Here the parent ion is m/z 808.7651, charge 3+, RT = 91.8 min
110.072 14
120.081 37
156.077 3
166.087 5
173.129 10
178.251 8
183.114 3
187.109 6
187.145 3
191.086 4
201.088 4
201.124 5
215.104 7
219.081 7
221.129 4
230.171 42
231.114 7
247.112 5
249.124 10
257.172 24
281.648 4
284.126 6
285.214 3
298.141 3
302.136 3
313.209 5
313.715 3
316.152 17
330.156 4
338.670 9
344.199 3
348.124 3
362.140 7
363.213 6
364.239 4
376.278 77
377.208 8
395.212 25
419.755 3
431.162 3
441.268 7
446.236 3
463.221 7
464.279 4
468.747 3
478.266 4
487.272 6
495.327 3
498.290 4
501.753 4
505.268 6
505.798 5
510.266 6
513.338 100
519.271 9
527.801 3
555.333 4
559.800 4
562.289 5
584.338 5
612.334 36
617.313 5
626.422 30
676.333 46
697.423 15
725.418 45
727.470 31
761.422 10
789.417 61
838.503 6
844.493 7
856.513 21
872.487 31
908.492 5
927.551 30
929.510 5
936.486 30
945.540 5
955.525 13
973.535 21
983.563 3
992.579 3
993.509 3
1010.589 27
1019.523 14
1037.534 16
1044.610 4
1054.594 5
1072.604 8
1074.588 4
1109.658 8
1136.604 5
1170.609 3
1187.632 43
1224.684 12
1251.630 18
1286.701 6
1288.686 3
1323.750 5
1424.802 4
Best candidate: (+229.16)-M(+15.99)QGNLFTVDVM(+15.99)AETLHK(+229.16)
Certainty: 0.99
Other contenders: none
Monoisotopic mass: 2423.2594 Da
Error: +5.8 ppm
Share of listed intensity explained: 83%
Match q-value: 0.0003
Precursor neutral mass: 2423.273 Da
Fragment matches: immonium H 110.072 | immonium F 120.081 | internal TV-CO 173.129 | internal TV-H2O 183.114 | internal VD-CO 187.109 | internal M(+15.99)A-CO 191.086 | internal AE 201.088 | internal TV 201.124 | internal VD 215.104 | internal M(+15.99)A 219.081 | internal FT-CO 221.129 | cleaved tag 230.171 | internal FT-H2O 231.114 | internal VM(+15.99) 247.112 | internal FT 249.124 | y(2)++ 257.172 | internal AET-H2O 284.126 | internal TVD-H2O 298.141 | internal AET 302.136 | y(3)++ 313.715 | internal TVD 316.152 | internal M(+15.99)AE 348.124 | internal DVM(+15.99) 362.140 | y(4)++ 364.239 | y(1) 376.278 | b(1) 377.208 | y(5)-H2O++ 419.755 | b(2)-CH4SO 441.268 | internal FTVD 463.221 | y(6)++ 464.279 | y(2)-H2O 495.327 | b(3)-CH4SO 498.290 | b(2) 505.268 | y(2) 513.338 | b(3) 562.289 | b(4)-CH4SO 612.334 | y(3) 626.422 | b(4) 676.333 | b(5)-CH4SO 725.418 | y(4) 727.470 | a(5) 761.422 | b(5) 789.417 | y(5)-H2O 838.503 | y(5) 856.513 | b(6)-CH4SO 872.487 | a(6) 908.492 | y(6) 927.551 | b(6) 936.486 | b(7)-CH4SO 973.535 | y(7)-CH4SO 1010.589 | b(7)-H2O 1019.523 | b(7) 1037.534 | b(8)-CH4SO 1072.604 | y(7) 1074.588 | y(8)-CH4SO 1109.658 | b(8) 1136.604 | b(9)-CH4SO 1187.632 | y(9)-CH4SO 1224.684 | b(9) 1251.630 | b(10)-CH4SO 1286.701 | y(9) 1288.686 | y(10)-CH4SO 1323.750 | y(11)-CH4SO 1424.802

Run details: The sample was taken from Desulfitobacterium hafniense DCB-2. Digest: trypsin. Note that the data were acquired on Orbitrap Fusion Lumos with HCD fragmentation.